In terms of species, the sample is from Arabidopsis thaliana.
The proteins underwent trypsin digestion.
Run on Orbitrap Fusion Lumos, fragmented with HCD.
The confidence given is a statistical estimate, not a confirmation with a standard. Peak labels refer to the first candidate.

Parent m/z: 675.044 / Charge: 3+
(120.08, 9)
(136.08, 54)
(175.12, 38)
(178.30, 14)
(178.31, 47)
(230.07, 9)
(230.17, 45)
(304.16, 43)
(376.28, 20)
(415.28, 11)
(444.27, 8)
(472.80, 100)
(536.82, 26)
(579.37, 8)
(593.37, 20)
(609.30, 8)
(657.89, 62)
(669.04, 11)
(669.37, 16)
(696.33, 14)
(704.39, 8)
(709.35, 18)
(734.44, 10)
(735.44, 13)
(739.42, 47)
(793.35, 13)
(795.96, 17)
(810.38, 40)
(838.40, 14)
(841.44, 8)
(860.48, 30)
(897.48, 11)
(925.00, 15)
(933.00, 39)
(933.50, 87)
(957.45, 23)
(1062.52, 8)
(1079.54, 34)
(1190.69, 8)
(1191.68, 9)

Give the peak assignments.
175.12 = y1, 304.16 = y2, 709.35 = y5, 838.40 = y6, 1079.54 = y8, 415.28 = b3^2, 472.80 = b4^2, 536.82 = b5^2, 593.37 = b6^2, 657.89 = b7^2, 739.42 = b8^2, 795.96 = b9^2, 860.48 = b10^2, 925.00 = b11^2, 1062.52 = y8-NH3, 669.04 = precursor-H2O^3, 669.37 = precursor-NH3^3, 136.08 = Imm-Y, 230.17 = whole tag

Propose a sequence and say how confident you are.
[TMT6plex]-LK[TMT6plex]EDQLEYLEER
How sure: very high